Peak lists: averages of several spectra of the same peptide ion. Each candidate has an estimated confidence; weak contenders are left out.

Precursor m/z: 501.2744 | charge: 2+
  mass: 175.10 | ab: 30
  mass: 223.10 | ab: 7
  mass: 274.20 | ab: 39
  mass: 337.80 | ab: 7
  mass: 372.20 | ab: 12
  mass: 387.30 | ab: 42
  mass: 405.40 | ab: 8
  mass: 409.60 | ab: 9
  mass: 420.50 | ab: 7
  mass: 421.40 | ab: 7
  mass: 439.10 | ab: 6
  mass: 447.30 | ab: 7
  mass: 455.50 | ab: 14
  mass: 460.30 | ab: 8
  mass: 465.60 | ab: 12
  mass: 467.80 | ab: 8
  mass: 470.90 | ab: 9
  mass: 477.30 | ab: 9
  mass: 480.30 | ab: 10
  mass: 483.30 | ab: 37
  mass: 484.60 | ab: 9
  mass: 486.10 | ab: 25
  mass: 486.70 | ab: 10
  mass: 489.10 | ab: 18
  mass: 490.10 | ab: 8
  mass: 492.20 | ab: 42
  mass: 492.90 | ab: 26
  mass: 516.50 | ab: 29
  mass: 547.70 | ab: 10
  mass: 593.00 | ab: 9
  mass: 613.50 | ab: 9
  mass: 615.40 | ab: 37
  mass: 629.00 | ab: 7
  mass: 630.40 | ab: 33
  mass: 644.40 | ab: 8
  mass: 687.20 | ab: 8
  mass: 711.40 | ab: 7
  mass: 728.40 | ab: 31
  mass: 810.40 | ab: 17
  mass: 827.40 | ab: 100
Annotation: [(175.10, "y1 +R"), (274.20, "y2 +V"), (387.30, "y3 +L"), (630.40, "y5 +NE"), (372.20, "b3 +E[Glu->pyro-Glu]FL"), (615.40, "b5 +NE"), (728.40, "b6 +L"), (827.40, "b7 +V"), (711.40, "b6-NH3"), (810.40, "b7-NH3"), (492.20, "parent-H2O^2")]
Potential peptides:
1. E[Glu->pyro-Glu]FLNELVR: 99%
Elemental formula: C46H72N12O13
Calculated mass: 1000.5342 Da
Share of listed intensity explained: 53%
Backbone bonds with an ion: 4 of 7
Source protein: Probable ADP-ribosylation factor-binding protein C25H2.16c (SPBC25H2.16c, P87157)
Position in protein: 88-95
Stretches of unproven order: E1-L3, N4-E5

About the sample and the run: Sample from Schizosaccharomyces pombe. The method of fragmentation was CID. The fragment scans are low resolution (about ±0.5 m/z).